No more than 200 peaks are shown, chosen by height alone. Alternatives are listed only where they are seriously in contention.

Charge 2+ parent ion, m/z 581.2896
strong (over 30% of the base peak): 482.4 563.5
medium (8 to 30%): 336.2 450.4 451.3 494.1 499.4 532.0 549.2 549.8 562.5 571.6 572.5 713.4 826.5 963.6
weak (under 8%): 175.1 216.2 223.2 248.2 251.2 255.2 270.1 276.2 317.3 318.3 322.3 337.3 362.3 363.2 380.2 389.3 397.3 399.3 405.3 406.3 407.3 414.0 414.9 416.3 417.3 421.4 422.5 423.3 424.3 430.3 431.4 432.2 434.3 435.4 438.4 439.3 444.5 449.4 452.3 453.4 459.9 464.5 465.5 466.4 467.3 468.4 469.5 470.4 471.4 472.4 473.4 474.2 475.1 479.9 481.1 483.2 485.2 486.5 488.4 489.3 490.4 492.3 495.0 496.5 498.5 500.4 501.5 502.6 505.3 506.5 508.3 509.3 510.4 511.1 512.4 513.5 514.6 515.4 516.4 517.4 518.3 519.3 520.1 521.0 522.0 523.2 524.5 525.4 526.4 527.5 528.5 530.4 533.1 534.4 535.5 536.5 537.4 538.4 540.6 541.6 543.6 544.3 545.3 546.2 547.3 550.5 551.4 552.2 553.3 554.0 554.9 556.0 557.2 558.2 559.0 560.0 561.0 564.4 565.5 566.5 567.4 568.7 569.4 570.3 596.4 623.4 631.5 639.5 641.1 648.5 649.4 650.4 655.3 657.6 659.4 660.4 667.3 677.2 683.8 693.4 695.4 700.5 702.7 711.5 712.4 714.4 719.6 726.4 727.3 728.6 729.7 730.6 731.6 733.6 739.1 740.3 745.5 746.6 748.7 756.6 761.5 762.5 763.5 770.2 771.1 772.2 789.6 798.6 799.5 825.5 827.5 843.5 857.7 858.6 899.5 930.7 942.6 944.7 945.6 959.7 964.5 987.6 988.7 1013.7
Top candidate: VVHIM(ox)DFQ(deam)R
Match confidence: very likely, 95%
Other possibilities: none
Modified residues: oxidation on M5 and deamidation on Q8 | Calculated mass: 1160.5648 Da | Precursor error: -0.2 ppm | Intensity explained: 30% | Measured neutral mass: 1160.565 Da | Order not shown by the fragments: M5-D6, F7-R9
What each peak is: b3-H2O = 318.3; b3 = 336.2; b4 = 449.4; y3 = 451.3; y3+i = 452.3; y7²⁺ = 482.4; y8²⁺ = 532.0; b6 = 711.5; b6+i = 712.4; y5 = 713.4; y5+i = 714.4; y6 = 826.5; y6+i = 827.5; y7 = 963.6; y7+i = 964.5

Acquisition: This sample is of Homo sapiens origin. Sample conditions: strain: HEK293T; material: cells; treatment: bait: MALAT1-targeting guide RNA; method: CARPID proximity labelling, LC-MS/MS. Protein digestion was performed with trypsin. Expect fragment mass errors of up to 0.5 m/z.